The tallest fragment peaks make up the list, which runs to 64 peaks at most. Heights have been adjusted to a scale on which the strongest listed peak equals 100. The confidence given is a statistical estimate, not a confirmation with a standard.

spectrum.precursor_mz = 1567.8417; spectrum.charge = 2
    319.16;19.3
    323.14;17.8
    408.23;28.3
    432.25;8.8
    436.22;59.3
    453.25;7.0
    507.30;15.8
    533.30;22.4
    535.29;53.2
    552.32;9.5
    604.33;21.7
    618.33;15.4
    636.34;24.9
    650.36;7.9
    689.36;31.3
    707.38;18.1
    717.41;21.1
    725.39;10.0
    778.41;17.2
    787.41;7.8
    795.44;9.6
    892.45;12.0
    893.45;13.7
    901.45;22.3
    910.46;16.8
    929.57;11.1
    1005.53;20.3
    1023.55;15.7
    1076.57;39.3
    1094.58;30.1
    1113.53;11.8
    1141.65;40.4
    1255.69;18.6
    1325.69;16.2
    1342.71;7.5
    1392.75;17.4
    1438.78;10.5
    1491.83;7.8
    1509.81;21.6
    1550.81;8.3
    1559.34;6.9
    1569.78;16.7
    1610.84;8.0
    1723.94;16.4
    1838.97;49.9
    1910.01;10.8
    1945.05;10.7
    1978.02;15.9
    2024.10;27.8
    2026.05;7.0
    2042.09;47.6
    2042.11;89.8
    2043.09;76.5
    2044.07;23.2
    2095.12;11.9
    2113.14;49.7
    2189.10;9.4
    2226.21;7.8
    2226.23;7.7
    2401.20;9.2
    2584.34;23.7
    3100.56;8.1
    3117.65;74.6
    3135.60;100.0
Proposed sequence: QGPGLVTAADIAPPAGVEVHNPDLVLATLNGK (0.60); or none of these (0.40)
Observed mass: 3133.669 Da
Peak assignments: 323.14 (b4-NH3) | 436.22 (b5-NH3) | 453.25 (b5) | 535.29 (b6-NH3) | 552.32 (b6) | 636.34 (b7-NH3) | 707.38 (b8-NH3) | 778.41 (b9-NH3) | 795.44 (b9) | 892.45 (b10-H2O) | 893.45 (b10-NH3) | 910.46 (b10) | 1005.53 (b11-H2O) | 1023.55 (b11) | 1076.57 (b12-H2O) | 1094.58 (b12) | 1342.71 (b15-NH3) | 1559.34 (p-NH3²⁺) | 1978.02 (b21-NH3) | 2024.10 (y20-NH3) | 2095.12 (y21-NH3) | 2189.10 (b23-H2O)

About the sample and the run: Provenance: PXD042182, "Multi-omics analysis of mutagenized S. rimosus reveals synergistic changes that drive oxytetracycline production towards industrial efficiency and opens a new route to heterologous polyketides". The sample material stems from Streptomyces rimosus subsp. rimosus. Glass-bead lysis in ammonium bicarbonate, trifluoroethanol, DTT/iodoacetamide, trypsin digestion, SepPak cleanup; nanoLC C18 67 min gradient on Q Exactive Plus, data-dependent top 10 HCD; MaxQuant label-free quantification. Sample details: material: cells. The digestion used trypsin. Fragment peaks have been charge-reduced to 1+ wherever their charge could be determined.